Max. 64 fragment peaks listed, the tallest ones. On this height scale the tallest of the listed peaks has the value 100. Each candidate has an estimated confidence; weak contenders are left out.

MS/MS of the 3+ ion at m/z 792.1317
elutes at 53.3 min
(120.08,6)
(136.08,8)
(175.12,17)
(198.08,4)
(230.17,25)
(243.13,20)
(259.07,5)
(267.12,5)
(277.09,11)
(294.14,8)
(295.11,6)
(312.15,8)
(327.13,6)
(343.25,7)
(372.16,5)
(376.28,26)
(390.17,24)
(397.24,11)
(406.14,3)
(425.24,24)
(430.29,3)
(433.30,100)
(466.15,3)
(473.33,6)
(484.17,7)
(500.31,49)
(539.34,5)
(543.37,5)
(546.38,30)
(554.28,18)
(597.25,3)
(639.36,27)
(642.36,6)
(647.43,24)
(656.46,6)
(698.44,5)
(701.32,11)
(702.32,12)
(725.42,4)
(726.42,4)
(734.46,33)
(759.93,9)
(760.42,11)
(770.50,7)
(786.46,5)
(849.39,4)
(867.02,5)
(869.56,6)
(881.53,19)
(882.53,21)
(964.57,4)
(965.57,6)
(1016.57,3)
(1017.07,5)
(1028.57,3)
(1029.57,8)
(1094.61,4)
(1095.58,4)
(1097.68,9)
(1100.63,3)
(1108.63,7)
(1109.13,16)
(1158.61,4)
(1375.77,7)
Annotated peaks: y1+ +R = 175.12, y5+ = 642.36, y6++ +K(+229.16) = 500.31, y8++ +YD = 639.36, y15++ = 1016.57, b1+ +(+229.16)-L = 343.25, b2+ +S = 430.29, b3+ +L = 543.37, b4+ +L = 656.46, b5+ +N = 770.50, b6+ +V = 869.56, b8+ +ID = 1097.68, b10+ +YD = 1375.77, b11++ +K(+229.16) = 867.02, b15++ = 1100.63, parent-NH3+++ = 786.46, Y immonium = 136.08, intact tag = 230.17, y15++ isotope = 1017.07
Suggested sequence: (+229.16)-LSLLNVIDYDK(+229.16)PQIER (confidence 0.99)
Modifications: a TMT 6/10/11-plex tag on the N-terminus and a TMT 6/10/11-plex tag on K11
Elemental formula: C102[13C]8H182N24[15N]2O31
Calculated mass: 2373.3673 Da
Intensity explained: 27%
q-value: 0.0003
Residues whose order the peaks leave open: I7-D8, Y9-D10, P12-E15

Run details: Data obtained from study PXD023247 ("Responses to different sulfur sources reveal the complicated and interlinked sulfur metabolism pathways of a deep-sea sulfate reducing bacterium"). The sample derives from Oceanidesulfovibrio marinus. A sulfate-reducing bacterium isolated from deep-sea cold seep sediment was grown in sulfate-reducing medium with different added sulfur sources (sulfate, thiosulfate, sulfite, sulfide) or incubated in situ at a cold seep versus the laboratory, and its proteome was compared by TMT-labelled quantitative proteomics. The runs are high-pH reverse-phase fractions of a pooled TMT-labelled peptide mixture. Recorded for this sample: run type: fraction series; strain: CS1; material: cells. Proteins were proteolysed with trypsin. Instrument = Q Exactive Plus; fragmentation = HCD.